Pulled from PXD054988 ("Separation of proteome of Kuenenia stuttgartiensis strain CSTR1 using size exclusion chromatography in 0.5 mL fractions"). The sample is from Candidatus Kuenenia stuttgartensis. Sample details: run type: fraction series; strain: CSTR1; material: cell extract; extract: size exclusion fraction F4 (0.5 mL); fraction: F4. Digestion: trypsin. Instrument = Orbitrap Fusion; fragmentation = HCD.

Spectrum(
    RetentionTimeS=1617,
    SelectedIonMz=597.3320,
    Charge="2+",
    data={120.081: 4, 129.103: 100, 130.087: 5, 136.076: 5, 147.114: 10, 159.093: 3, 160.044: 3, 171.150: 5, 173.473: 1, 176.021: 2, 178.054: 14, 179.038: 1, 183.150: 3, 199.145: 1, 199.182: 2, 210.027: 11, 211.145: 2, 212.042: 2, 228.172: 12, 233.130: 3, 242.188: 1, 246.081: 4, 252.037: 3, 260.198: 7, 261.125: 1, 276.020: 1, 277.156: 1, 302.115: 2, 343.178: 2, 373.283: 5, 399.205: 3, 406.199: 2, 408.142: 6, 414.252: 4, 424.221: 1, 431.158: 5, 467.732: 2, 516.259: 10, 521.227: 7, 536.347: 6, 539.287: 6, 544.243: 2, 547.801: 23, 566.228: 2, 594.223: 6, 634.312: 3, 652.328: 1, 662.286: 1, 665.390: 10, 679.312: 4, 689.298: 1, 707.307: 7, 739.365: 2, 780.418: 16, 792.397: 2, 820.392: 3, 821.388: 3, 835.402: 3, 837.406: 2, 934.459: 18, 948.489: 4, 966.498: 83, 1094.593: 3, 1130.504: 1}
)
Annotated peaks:
ion	m/z
y(1)	147.114
y(2)	260.198
y(3)	373.283
y(4)	536.347
y(5)	665.390
y(6)	780.418
y(7)	966.498
y(8)	1094.593
y(8)++	547.801
b(2)	228.172
b(3)	414.252
b(6)	821.388
y(1)-H2O	129.103
y(1)-NH3	130.087
y(2)-H2O	242.188
y(7)-H2O	948.489
y(8)-NH3++	539.287
b(2)-NH3	211.145
internal-YL	277.156
internal-WD	302.115
internal-EYL	406.199
internal-DEY	408.142
internal-WDE	431.158
internal-DEYL	521.227
internal-WDEY	594.223
immonium Y	136.076
immonium W	159.093
Best candidate: VKWDEYLLK
Confidence: 99%
Molecular formula: C58H88N12O15
Calculated monoisotopic mass: 1192.6492 Da
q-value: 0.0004
Stretches of unproven order: none